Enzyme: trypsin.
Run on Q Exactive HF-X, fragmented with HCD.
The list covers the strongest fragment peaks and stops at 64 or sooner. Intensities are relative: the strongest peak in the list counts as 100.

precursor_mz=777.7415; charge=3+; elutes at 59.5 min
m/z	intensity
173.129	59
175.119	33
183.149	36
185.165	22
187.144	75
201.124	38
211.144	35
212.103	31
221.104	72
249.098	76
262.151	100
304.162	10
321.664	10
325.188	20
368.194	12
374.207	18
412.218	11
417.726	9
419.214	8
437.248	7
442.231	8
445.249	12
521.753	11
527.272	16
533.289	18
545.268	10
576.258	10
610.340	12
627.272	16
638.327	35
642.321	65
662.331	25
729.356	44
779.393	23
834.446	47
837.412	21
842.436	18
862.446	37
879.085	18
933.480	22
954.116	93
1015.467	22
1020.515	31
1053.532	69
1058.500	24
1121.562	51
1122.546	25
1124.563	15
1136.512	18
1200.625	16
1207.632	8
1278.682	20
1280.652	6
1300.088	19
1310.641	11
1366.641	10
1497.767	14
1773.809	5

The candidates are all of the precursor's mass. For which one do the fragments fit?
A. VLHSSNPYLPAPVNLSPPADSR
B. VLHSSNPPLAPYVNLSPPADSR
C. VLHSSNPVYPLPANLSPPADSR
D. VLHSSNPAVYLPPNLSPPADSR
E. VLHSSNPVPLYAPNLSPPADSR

The answer is E. The b and y ions that match come to 10 for A, 10 for B, 15 for C, 13 for D and 17 for E.

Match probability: 0.99
Fragment assignments:
- 175.119: y1
- 185.165: a2
- 262.151: y2
- 321.664: y6++
- 325.188: internal-PNL
- 368.194: b7++
- 374.207: internal-PLY
- 412.218: internal-PNLS
- 417.726: b8++
- 437.248: b4
- 527.272: y10++
- 545.268: y5
- 638.327: b6
- 642.321: y6
- 729.356: y7
- 834.446: b8
- 842.436: y8
- 1053.532: y10
- 1124.563: y11
- 1278.682: b12
- 1497.767: y14